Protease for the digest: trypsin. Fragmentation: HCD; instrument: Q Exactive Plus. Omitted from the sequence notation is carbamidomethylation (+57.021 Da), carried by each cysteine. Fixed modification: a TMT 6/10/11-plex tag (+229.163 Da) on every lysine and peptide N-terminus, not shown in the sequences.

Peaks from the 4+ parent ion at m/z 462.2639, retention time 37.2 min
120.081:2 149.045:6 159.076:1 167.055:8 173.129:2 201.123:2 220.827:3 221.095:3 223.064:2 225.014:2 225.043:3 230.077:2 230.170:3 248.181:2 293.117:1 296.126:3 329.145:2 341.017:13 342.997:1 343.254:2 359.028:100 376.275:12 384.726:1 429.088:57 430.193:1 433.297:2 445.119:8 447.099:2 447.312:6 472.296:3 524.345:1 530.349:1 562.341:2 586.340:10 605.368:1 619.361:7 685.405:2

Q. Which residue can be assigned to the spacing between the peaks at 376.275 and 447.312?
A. For a gap of 71.037, the match is alanine (A), with residue mass 71.037.

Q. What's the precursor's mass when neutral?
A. 1845.026 Da, found by subtracting 1.00728 from the m/z and multiplying the difference by 4.

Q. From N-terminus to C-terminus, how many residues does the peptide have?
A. The peptide is 13 residues long.

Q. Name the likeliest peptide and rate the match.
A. LENVTVNDLGN[+0.9840]AK
Assignment confidence: 0.98

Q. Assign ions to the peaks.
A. {"376.28": "y1", "447.31": "y2", "562.34": "y3", "619.36": "y4", "343.25": "b1", "472.30": "b2", "586.34": "b3", "685.41": "b4", "230.17": "intact tag"}

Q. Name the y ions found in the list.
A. y1, y2, y3 and y4.

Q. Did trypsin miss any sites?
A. Count: 0.